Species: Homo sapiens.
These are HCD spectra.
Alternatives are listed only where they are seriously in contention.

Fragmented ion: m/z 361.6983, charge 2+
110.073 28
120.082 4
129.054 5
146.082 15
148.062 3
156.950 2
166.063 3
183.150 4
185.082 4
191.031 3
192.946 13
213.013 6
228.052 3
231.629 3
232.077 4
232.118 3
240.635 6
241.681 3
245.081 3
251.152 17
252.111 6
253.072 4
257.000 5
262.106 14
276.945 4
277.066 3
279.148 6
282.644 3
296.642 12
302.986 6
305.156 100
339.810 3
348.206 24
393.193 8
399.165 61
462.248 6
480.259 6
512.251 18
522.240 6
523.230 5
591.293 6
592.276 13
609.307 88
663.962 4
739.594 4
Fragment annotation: 148.062 y1 +E, 262.106 y2 +N, 399.165 y3 +H, 512.251 y4 +I, 609.307 y5 +P, 305.156 y5^2+, 245.081 y2-NH3, 591.293 y5-H2O, 592.276 y5-NH3, 296.642 y5-NH3^2+, 183.150 a2, 251.152 int. IH, 252.111 int. HN, 348.206 int. PIH, 462.248 int. PIHN, 110.073 imm(H)
Putative peptide: IPIHNE
Certainty: 98%
Other candidates: none close
Elemental formula: C32H51N9O10; Monoisotopic mass: 721.3759 Da; Mass error: +8.5 ppm; Cleavages seen: 5 of 5; Precursor neutral mass: 721.382 Da; Stretches of unproven order: none